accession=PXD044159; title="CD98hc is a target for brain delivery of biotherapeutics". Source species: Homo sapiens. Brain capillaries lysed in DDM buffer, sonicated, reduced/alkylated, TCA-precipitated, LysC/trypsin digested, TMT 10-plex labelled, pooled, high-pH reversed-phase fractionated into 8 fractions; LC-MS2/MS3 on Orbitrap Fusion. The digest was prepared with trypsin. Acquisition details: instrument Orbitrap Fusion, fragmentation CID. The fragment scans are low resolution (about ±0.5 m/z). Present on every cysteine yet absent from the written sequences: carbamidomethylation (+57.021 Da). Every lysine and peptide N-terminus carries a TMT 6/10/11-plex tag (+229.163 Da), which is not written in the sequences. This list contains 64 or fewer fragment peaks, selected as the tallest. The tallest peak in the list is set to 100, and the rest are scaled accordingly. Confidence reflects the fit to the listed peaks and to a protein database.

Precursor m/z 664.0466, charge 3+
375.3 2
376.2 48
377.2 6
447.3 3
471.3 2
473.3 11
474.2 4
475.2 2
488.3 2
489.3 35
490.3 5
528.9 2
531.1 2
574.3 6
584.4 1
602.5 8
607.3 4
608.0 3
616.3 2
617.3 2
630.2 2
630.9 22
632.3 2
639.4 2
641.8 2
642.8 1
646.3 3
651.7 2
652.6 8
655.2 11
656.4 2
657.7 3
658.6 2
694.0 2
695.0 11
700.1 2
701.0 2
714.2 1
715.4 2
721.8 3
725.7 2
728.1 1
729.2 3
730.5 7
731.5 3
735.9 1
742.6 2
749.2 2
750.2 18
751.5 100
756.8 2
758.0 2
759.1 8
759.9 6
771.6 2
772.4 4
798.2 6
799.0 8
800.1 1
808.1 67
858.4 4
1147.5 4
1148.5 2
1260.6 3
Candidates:
1. EVSALECEIQLLK, 99%
Matched intensity: 69%
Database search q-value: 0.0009
Observed mass: 1989.118 Da
Residues whose order the peaks leave open: E1-A4, L5-E6, C7-E8
Peak labels:
376.2 → y1
489.3 → y2
602.5 → y3
730.5 → y4
616.3 → b4
858.4 → b6
1147.5 → b8
574.3 → b8^2
1260.6 → b9
630.9 → b9^2
695.0 → b10^2
751.5 → b11^2
808.1 → b12^2
471.3 → y2-H2O
799.0 → b12-H2O^2
377.2 → y1 iso1
490.3 → y2 iso1
731.5 → y4 iso1
1148.5 → b8 iso1